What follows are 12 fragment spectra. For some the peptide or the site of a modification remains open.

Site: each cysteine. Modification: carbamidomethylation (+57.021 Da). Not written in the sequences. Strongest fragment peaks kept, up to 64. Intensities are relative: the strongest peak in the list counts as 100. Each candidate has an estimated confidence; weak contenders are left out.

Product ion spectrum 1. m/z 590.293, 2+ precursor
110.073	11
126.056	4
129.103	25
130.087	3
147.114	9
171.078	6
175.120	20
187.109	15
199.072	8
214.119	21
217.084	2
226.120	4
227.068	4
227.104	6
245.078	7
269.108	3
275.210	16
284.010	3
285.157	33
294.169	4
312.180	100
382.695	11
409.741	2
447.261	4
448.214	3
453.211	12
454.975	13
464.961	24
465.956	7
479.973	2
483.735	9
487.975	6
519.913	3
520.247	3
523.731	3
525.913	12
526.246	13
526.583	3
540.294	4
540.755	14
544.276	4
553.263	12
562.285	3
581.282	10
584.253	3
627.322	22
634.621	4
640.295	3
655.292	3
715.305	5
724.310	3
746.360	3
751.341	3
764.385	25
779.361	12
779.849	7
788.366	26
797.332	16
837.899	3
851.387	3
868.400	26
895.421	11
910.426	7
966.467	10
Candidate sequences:
- VNAMHSLDHR | 99%
Modifications: none | Matched intensity: 55% | Bond coverage: 8 of 9 | Protein match: Activated CDC42 kinase 1 (TNK2, Q07912) | Stretches of unproven order: L7-D8
Fragment annotation:
* 110.073 = Imm-H
* 175.120 = y1+
* 214.119 = b2+
* 269.108 = int MH
* 285.157 = b3+
* 294.169 = y2-H2O+
* 312.180 = y2+
* 382.695 = y6++
* 448.214 = y7++
* 453.211 = int HSLD
* 483.735 = y8++
* 540.294 = y4+
* 540.755 = y9++
* 553.263 = b5+
* 581.282 = precursor-H2O++
* 627.322 = y5+
* 640.295 = b6+
* 746.360 = y6-H2O+
* 764.385 = y6+
* 851.387 = b8-NH3+
* 868.400 = b8+
* 895.421 = y7+
* 966.467 = y8+

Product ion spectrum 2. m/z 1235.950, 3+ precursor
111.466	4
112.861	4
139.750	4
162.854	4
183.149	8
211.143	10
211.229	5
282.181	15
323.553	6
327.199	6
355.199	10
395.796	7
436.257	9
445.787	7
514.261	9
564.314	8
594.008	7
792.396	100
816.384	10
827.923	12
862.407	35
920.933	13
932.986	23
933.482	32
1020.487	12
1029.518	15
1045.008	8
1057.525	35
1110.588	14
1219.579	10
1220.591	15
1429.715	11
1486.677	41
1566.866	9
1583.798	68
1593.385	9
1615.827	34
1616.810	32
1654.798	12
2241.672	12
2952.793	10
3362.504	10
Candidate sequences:
- RLEDSSQQLGDQEPLGSPLAPGPLAQSVDSNKEEL with an M+1 precursor | 90%
Modifications: none | Matched intensity: 64% | Bond coverage: 10 of 34 | Protein match: FAD-dependent oxidoreductase domain-containing protein 2 (FOXRED2, Q8IWF2) | Stretches of unproven order: R1-D4, S5-Q7, Q8-L9, G10-E13, P14-S17, P18-L19, P21-G22, P23-L24, A25-Q26, S27-L35
Fragment annotation:
* 183.149 = int PL-CO
* 211.143 = int PL
* 282.181 = int PLA
* 355.199 = int PLGS
* 436.257 = int PLAPG
* 514.261 = b4+
* 564.314 = int PGPLAQ
* 792.396 = y15++
* 816.384 = b7+
* 827.923 = y16++
* 920.933 = b17++
* 932.986 = y18++
* 933.482 = y18++ iso1
* 1020.487 = y9+
* 1057.525 = b9+
* 1219.579 = y11+
* 1220.591 = y11+ iso1
* 1429.715 = y13+
* 1486.677 = b13+
* 1583.798 = y15+

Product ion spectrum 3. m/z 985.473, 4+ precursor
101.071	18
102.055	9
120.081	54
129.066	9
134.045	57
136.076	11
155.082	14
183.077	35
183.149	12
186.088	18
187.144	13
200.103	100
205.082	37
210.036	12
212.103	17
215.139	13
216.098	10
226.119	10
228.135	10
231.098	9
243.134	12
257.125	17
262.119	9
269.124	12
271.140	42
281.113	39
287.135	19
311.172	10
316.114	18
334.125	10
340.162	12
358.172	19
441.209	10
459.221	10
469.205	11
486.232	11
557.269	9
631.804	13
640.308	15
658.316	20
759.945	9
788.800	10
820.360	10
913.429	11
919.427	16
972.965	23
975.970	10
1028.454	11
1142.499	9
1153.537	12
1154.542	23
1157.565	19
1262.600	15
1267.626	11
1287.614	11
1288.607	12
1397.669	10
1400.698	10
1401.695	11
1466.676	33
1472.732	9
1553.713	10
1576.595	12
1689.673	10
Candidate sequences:
- AQASQATPVNLTNHSYFNLAGQASPNINDHEVTIEAD with an M+1 precursor | 90%
Modifications: none | Matched intensity: 71% | Bond coverage: 17 of 36 | Protein match: Galactose mutarotase (GALM, Q96C23) | Stretches of unproven order: A1-Q2, P8-T12, N13-N18, L19-Q22, P25-I27, H30-I34
Fragment annotation:
* 101.071 = Imm-Q
* 102.055 = Imm-E
* 120.081 = Imm-F
* 129.066 = int AG
* 134.045 = y1+
* 136.076 = Imm-Y
* 183.077 = b2-NH3+
* 186.088 = int GQ
* 187.144 = int LT-CO
* 200.103 = b2+
* 205.082 = y2+
* 212.103 = int PN
* 215.139 = int LT
* 216.098 = int SQ
* 228.135 = int NL
* 243.134 = int IE
* 257.125 = int AGQ
* 262.119 = int FN
* 269.124 = int QAS-H2O
* 271.140 = b3+
* 287.135 = int QAS
* 311.172 = int PVN
* 316.114 = y3-H2O+
* 334.125 = y3+
* 340.162 = b4-H2O+
* 358.172 = b4+
* 469.205 = b5-NH3+
* 486.232 = b5+
* 557.269 = b6+
* 640.308 = b7-H2O+
* 658.316 = b7+
* 913.429 = y8+
* 919.427 = y25+++
* 972.965 = b18++
* 1028.454 = y9+
* 1142.499 = y10+
* 1157.565 = b22++
* 1466.676 = y13+
* 1553.713 = y14+

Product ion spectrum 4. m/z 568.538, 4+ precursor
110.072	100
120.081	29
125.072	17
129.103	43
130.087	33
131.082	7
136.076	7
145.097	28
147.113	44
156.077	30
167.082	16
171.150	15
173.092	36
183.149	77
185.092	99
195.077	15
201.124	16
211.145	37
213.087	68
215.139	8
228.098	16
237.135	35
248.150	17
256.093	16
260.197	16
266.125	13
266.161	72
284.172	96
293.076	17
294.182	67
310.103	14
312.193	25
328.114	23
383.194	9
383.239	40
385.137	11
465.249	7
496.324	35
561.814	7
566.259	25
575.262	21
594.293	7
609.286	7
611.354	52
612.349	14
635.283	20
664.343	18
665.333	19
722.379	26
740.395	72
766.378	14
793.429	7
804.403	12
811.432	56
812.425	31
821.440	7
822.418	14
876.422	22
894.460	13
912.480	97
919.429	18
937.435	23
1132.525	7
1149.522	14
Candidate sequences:
- DPDGLHQLDGTPLTAEDIVHK | 99%
Modifications: none | Matched intensity: 79% | Bond coverage: 14 of 20 | Protein match: Secretogranin-3 (SCG3, Q8WXD2) | Stretches of unproven order: D1-P2, L5-H6, Q7-L8, D9-T11, P12-L13
Fragment annotation:
* 110.072 = Imm-H
* 129.103 = y1-H2O+
* 130.087 = y1-NH3+
* 145.097 = int TA-CO
* 147.113 = y1+
* 173.092 = int TA
* 183.149 = int PL-CO
* 185.092 = a2+
* 195.077 = b2-H2O+
* 211.145 = int PL
* 213.087 = b2+
* 215.139 = int LT
* 237.135 = int VH
* 266.125 = int HQ
* 266.161 = y2-H2O+
* 284.172 = y2+
* 294.182 = int TPL-H2O
* 310.103 = b3-H2O+
* 312.193 = int TPL
* 328.114 = b3+
* 383.194 = int PDGL
* 383.239 = y3+
* 385.137 = b4+
* 465.249 = int DIVH
* 496.324 = y4+
* 561.814 = y10++
* 566.259 = b11-H2O++
* 575.262 = b11++
* 611.354 = y5+
* 635.283 = b6+
* 722.379 = y6-H2O+
* 740.395 = y6+
* 766.378 = b15++
* 793.429 = y7-H2O+
* 811.432 = y7+
* 876.422 = b8+
* 894.460 = y8-H2O+
* 912.480 = y8+
* 1149.522 = b11+

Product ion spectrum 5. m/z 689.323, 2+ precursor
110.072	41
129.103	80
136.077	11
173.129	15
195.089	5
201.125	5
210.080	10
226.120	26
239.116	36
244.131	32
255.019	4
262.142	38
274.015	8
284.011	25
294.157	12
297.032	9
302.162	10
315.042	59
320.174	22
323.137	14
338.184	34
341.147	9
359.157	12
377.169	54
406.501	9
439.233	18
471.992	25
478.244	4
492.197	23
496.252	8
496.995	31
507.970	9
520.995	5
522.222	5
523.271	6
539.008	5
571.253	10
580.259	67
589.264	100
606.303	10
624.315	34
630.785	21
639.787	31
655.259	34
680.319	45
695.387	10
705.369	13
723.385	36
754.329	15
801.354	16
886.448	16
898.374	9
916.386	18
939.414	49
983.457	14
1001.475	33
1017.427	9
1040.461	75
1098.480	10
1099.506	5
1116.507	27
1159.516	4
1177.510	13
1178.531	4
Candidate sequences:
- VTHTGQVYDDKD | 99%
Modifications: none | Matched intensity: 69% | Bond coverage: 10 of 11 | Protein match: NADH dehydrogenase [ubiquinone] iron-sulfur protein 6, mitochondrial (NDUFS6, O75380) | Stretches of unproven order: K11-D12
Fragment annotation:
* 110.072 = Imm-H
* 136.077 = Imm-Y
* 173.129 = a2+
* 201.125 = b2+
* 239.116 = int TH
* 244.131 = y2-H2O+
* 262.142 = y2+
* 320.174 = b3-H2O+
* 338.184 = b3+
* 359.157 = y3-H2O+
* 377.169 = y3+
* 439.233 = b4+
* 478.244 = b5-H2O+
* 492.197 = y4+
* 496.252 = b5+
* 522.222 = int YDDK
* 580.259 = y10-H2O++
* 589.264 = y10++
* 606.303 = b6-H2O+
* 624.315 = b6+
* 630.785 = y11-H2O++
* 639.787 = y11++
* 655.259 = y5+
* 680.319 = precursor-H2O++
* 695.387 = a7+
* 705.369 = b7-H2O+
* 723.385 = b7+
* 754.329 = y6+
* 886.448 = b8+
* 939.414 = y8+
* 983.457 = b9-H2O+
* 1001.475 = b9+
* 1040.461 = y9+
* 1116.507 = b10+
* 1159.516 = y10-H2O+
* 1177.510 = y10+

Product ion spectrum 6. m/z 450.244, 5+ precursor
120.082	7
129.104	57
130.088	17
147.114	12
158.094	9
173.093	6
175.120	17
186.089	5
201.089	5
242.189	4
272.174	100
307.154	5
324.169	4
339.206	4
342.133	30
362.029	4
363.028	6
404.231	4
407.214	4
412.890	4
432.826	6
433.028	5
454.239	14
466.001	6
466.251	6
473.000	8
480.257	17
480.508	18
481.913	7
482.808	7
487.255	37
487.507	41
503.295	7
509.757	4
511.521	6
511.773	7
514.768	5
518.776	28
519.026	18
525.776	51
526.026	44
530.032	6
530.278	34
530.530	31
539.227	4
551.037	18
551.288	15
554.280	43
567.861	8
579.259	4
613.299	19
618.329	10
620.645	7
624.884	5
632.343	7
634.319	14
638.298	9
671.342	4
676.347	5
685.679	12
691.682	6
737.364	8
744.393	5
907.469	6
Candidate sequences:
- KN[+0.9840]KEIERLKAEFQEEAKR | 60%
- KNKEIERLKAEFQEEAKR with an M+1 precursor | 30%
Deamidation and a 13C precursor both add about 1 Da.
Protein match: Desmoplakin (DSP, P15924)
Fragment annotation, taking the likeliest candidate:
* 120.082 = Imm-F
* 158.094 = y1-NH3+
* 175.120 = y1+
* 454.239 = y7++
* 503.295 = y4+
* 509.757 = y8-H2O++
* 554.280 = y9++
* 618.329 = y10++
* 632.343 = y5+
* 907.469 = y7+

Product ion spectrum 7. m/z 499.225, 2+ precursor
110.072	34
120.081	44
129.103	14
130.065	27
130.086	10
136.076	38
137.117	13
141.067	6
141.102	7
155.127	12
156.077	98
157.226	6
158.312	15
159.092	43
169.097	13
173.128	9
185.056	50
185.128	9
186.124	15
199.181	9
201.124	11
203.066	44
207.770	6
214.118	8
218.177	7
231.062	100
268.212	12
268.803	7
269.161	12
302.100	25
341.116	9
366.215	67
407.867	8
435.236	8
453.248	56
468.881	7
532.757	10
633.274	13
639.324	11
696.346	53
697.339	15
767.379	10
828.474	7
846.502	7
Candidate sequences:
- DDAGWSPLH | 99%
Modifications: none | Matched intensity: 58% | Bond coverage: 7 of 8 | Protein match: 26S proteasome non-ATPase regulatory subunit 10 (PSMD10, O75832) | Stretches of unproven order: none
Fragment annotation:
* 110.072 = Imm-H
* 156.077 = y1+
* 159.092 = Imm-W
* 203.066 = a2+
* 231.062 = b2+
* 269.161 = y2+
* 302.100 = b3+
* 341.116 = b4-H2O+
* 366.215 = y3+
* 435.236 = y4-H2O+
* 453.248 = y4+
* 639.324 = y5+
* 696.346 = y6+
* 767.379 = y7+

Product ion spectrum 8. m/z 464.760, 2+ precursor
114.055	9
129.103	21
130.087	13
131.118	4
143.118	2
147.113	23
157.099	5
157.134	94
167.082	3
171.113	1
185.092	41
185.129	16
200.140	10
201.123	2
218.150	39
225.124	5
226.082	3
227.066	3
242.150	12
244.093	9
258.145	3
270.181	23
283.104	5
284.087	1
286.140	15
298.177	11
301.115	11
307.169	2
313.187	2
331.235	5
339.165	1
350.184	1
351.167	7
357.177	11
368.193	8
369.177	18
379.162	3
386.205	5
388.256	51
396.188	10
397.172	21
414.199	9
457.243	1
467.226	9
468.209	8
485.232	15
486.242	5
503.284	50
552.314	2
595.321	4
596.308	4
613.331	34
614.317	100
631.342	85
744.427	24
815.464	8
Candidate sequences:
- [+42.0106]-AAIQDGLAK | 99%
Modifications: acetylation on the N-terminus | Matched intensity: 83% | Bond coverage: 8 of 8 | Protein match: Secretogranin-3 (SCG3, Q8WXD2) | Stretches of unproven order: none
Fragment annotation:
* 114.055 = b1+
* 129.103 = y1-H2O+
* 130.087 = y1-NH3+
* 143.118 = int GL-CO
* 147.113 = y1+
* 157.099 = a2+
* 157.134 = int AI-CO
* 167.082 = b2-H2O+
* 171.113 = int GL
* 185.092 = b2+
* 185.129 = int AI
* 200.140 = y2-H2O+
* 201.123 = y2-NH3+
* 218.150 = y2+
* 242.150 = int IQ
* 244.093 = int QD
* 270.181 = a3+
* 286.140 = int DGL
* 298.177 = b3+
* 301.115 = int QDG
* 307.169 = y6-H2O++
* 313.187 = int AIQ
* 331.235 = y3+
* 357.177 = int IQD
* 388.256 = y4+
* 414.199 = int IQDG
* 503.284 = y5+
* 613.331 = y6-H2O+
* 614.317 = y6-NH3+
* 631.342 = y6+
* 744.427 = y7+
* 815.464 = y8+

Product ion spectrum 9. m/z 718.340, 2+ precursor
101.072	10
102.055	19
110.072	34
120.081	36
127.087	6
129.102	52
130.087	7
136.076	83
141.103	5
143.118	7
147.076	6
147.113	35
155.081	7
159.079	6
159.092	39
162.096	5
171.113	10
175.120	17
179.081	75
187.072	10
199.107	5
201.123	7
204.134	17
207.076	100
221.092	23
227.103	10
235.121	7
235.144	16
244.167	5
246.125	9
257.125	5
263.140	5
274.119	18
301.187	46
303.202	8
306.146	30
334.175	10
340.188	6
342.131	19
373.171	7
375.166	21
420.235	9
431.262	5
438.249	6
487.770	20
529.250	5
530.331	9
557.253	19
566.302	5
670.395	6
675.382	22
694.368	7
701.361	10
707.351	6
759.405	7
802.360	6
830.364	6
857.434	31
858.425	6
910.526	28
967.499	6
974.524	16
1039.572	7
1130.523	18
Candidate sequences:
- [+43.0058]-YVSWYQQHPGK | 99%
Modifications: carbamylation on the N-terminus | Matched intensity: 62% | Bond coverage: 9 of 10 | Stretches of unproven order: S3-W4
Fragment annotation:
* 101.072 = Imm-Q
* 110.072 = Imm-H
* 127.087 = int PG-CO
* 129.102 = y1-H2O+
* 130.087 = y1-NH3+
* 136.076 = Imm-Y
* 147.113 = y1+
* 155.081 = int PG
* 159.092 = Imm-W
* 179.081 = a1+
* 204.134 = y2+
* 207.076 = b1+
* 246.125 = int SW-CO
* 257.125 = int QQ
* 274.119 = int SW
* 301.187 = y3+
* 306.146 = b2+
* 375.166 = b3-H2O+
* 420.235 = y4-H2O+
* 438.249 = y4+
* 557.253 = y9-NH3++
* 566.302 = y5+
* 694.368 = y6+
* 857.434 = y7+
* 1130.523 = y9+

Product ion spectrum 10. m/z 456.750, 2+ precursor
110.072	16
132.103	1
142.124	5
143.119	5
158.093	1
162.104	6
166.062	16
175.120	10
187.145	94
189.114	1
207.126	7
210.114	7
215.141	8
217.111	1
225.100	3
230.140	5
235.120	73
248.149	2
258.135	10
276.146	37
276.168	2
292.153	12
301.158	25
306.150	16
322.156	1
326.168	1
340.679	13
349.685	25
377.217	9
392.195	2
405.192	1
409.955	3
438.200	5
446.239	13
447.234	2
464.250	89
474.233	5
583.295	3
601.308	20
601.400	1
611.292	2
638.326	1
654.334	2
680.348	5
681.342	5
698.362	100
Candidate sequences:
- TIPHSTTR | 99%
Modifications: none | Matched intensity: 79% | Bond coverage: 6 of 7 | Stretches of unproven order: T1-I2
Fragment annotation:
* 110.072 = Imm-H
* 158.093 = y1-NH3+
* 175.120 = y1+
* 187.145 = a2+
* 207.126 = int PH-CO
* 215.141 = b2+
* 225.100 = int HS
* 235.120 = int PH
* 276.168 = y2+
* 292.153 = y5-H2O++
* 301.158 = y5++
* 340.679 = y6-H2O++
* 349.685 = y6++
* 377.217 = y3+
* 446.239 = y4-H2O+
* 464.250 = y4+
* 583.295 = y5-H2O+
* 601.308 = y5+
* 680.348 = y6-H2O+
* 681.342 = y6-NH3+
* 698.362 = y6+

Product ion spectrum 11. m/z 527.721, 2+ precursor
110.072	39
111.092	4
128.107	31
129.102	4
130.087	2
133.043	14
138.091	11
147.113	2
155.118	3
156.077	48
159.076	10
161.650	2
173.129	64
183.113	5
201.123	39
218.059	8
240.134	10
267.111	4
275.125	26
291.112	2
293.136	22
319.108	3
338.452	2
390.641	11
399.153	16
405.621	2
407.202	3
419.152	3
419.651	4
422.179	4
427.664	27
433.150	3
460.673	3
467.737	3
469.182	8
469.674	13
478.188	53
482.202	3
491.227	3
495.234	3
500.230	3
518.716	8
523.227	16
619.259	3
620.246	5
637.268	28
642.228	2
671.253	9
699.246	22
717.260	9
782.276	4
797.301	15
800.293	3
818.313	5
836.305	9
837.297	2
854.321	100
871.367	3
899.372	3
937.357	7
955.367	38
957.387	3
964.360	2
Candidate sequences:
- VTGCNTEHH | 99%
Modifications: only the fixed ones | Matched intensity: 82% | Bond coverage: 8 of 8 | Stretches of unproven order: none
Fragment annotation:
* 110.072 = Imm-H
* 133.043 = Imm-C(cam)
* 156.077 = y1+
* 159.076 = int TG
* 173.129 = a2+
* 183.113 = b2-H2O+
* 201.123 = b2+
* 218.059 = int GC
* 240.134 = b3-H2O+
* 267.111 = int EH
* 275.125 = y2-H2O+
* 293.136 = y2+
* 319.108 = int TGC
* 390.641 = y6-NH3++
* 399.153 = y6++
* 419.152 = y7-NH3++
* 422.179 = y3+
* 427.664 = y7++
* 433.150 = int TGCN
* 469.182 = y8-H2O++
* 469.674 = y8-NH3++
* 478.188 = y8++
* 482.202 = int NTEH
* 518.716 = precursor-H2O++
* 523.227 = y4+
* 619.259 = y5-H2O+
* 620.246 = y5-NH3+
* 637.268 = y5+
* 797.301 = y6+
* 836.305 = y7-H2O+
* 837.297 = y7-NH3+
* 854.321 = y7+
* 899.372 = b8+
* 937.357 = y8-H2O+
* 955.367 = y8+

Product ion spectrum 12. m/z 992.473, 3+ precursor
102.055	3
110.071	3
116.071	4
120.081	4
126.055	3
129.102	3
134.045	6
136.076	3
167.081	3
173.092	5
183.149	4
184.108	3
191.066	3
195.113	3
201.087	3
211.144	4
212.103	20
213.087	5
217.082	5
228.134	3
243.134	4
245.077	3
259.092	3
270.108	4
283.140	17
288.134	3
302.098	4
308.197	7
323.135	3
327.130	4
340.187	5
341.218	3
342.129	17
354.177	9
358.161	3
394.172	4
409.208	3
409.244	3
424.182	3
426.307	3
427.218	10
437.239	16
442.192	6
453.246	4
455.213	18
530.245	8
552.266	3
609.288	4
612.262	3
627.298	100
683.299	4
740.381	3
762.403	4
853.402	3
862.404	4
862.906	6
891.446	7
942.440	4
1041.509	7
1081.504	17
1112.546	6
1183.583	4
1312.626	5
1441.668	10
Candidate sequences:
- LGLGIDEDEVAAEEPNAAVPDEIPPLEGD with an M+1 precursor | 90%
Modifications: none | Matched intensity: 78% | Bond coverage: 13 of 28 | Protein match: Heat shock protein HSP 90-beta (HSP90AB1, P08238) | Stretches of unproven order: L1-G4, I5-E9, P15-V19, P20-E22, P25-E27
Fragment annotation:
* 102.055 = Imm-E
* 134.045 = y1+
* 173.092 = int AE-CO
* 183.149 = int IP-CO
* 184.108 = int PN-CO
* 191.066 = y2+
* 195.113 = int PP
* 201.087 = int AE
* 211.144 = int IP
* 212.103 = int PN
* 213.087 = int PD
* 217.082 = int DE-CO
* 228.134 = int GLG
* 243.134 = int EI
* 245.077 = int DE
* 259.092 = int EE
* 283.140 = int PNA
* 302.098 = y3-H2O+
* 308.197 = int IPP
* 340.187 = int EIP
* 341.218 = b4+
* 342.129 = int PDE
* 354.177 = int PNAA
* 358.161 = int IDE
* 437.239 = int EIPP
* 453.246 = int PNAAV
* 455.213 = int PDEI
* 530.245 = y5+
* 552.266 = int PDEIP
* 609.288 = y6-H2O+
* 627.298 = y6+
* 740.381 = y7+
* 942.440 = b9+
* 1041.509 = b10+
* 1081.504 = y10+
* 1112.546 = b11+
* 1183.583 = b12+
* 1312.626 = b13+
* 1441.668 = b14+

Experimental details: Species of origin: Homo sapiens. MS/MS fragmentation: HCD.